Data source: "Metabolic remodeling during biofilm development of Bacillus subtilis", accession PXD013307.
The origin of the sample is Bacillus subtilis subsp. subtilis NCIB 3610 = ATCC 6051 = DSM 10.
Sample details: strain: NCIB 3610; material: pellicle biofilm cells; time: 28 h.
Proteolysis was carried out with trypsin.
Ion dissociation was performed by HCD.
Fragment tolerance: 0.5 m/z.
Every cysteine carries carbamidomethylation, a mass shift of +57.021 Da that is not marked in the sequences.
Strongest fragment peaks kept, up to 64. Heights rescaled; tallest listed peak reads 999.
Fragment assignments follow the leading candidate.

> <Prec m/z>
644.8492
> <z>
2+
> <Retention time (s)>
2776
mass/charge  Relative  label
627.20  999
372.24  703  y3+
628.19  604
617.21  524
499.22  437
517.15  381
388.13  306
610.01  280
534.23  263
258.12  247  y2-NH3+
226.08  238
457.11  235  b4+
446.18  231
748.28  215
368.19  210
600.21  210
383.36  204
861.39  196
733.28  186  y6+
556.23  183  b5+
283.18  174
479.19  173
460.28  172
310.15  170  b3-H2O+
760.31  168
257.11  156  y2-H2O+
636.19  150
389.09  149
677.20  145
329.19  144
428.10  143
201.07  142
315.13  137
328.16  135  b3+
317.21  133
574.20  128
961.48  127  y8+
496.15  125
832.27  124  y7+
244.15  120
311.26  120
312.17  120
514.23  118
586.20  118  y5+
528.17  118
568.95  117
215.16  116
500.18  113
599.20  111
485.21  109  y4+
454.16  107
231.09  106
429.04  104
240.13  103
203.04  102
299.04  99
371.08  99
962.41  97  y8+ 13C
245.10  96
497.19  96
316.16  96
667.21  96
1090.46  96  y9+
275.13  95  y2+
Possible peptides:
- PTEEVFTLPQK (90%)
Mods: none | Chemical formula: C59H93N13O19 | Precursor mass error: +9.9 ppm | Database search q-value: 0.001 | Source protein: Aminopeptidase AmpS (ampS, P39762) | Location: 247-257 | Species: Bacillus subtilis